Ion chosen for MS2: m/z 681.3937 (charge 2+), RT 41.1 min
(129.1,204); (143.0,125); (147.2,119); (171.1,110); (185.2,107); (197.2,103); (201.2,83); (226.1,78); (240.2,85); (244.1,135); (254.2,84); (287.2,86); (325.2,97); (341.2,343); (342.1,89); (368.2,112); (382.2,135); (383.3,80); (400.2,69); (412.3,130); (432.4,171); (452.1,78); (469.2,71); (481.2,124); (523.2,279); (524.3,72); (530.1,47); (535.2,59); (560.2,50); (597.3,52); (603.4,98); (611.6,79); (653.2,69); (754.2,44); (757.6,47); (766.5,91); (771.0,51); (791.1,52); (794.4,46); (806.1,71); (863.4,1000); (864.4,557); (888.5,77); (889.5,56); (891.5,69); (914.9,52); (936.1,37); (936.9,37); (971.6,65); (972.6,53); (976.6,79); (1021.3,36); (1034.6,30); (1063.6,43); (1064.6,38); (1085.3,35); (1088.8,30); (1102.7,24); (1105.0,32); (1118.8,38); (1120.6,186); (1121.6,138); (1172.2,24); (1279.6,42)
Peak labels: 147.2 [y1 +K], 244.1 [y2 +P], 341.2 [y3 +P], 412.3 [y4 +A], 766.5 [y8], 863.4 [y9 +P], 432.4 [y9++], 976.6 [y10 +L], 1063.6 [y11 +S], 1120.6 [y12 +G], 143.0 [b2 +AA], 129.1 [y1-H2O], 226.1 [y2-H2O], 523.2 [y11-H2O++], 1102.7 [y12-H2O], 368.2 [b5-H2O], 481.2 [b6-H2O], 864.4 [y9 13C], 1121.6 [y12 13C]
Shortlist:
1. AAVGSLPPASVAPPK (99%)
PTMs: none | Precursor error: +1.0 ppm | Bond coverage: 10 of 14 | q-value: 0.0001 | Observed mass: 1360.773 Da

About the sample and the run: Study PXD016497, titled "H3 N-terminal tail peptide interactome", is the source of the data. The sample derives from Xenopus laevis. Experimental condition: material: egg extract; extract: biotinylated H3.3 N-terminal tail peptide pull-down, streptavidin beads. Proteolysis: trypsin. The fragmentation method was HCD, and the measurements were made on Orbitrap Fusion. MS2 resolution: low (0.5 m/z tolerance).